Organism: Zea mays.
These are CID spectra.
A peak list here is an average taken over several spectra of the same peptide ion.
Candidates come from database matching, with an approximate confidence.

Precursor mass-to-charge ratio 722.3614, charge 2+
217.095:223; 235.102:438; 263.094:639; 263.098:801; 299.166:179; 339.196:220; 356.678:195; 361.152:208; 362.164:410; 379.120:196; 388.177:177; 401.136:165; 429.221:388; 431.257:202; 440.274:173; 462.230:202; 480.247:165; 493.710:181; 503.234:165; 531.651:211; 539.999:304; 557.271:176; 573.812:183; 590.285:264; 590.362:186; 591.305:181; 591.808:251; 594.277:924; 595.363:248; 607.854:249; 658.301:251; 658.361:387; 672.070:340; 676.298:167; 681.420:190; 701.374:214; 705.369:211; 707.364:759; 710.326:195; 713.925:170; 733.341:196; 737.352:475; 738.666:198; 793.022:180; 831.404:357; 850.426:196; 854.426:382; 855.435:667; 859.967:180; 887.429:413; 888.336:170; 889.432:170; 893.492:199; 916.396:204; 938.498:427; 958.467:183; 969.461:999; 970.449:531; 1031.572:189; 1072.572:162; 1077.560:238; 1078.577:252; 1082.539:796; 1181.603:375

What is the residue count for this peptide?
It has 13 residues.

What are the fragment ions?
480.247 -> y4; 594.277 -> y6 +GG; 707.364 -> y7 +L; 854.426 -> y8 +F; 969.461 -> y9 +D; 1082.539 -> y10 +I; 1181.603 -> y11 +V; 591.305 -> y11^2+; 263.098 -> b2 +DF; 362.164 -> b3 +V; 590.285 -> b5 +ID; 737.352 -> b6 +F; 850.426 -> b7 +L; 462.230 -> y4-H2O; 889.432 -> b8-H2O; 235.102 -> a2; 591.808 -> y11^2+ isotope; 970.449 -> y9 isotope

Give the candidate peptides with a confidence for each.
DFVIDFLGGEFGK
Reliability: 99%
Other contenders: none

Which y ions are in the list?
y4, y6, y7, y8, y9, y10 and y11.

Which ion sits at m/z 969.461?
The m/z 969.461 peak is y9, meaning the last 9 residues (DFLGGEFGK), charge 1+.

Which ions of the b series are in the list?
b2, b3, b5, b6 and b7.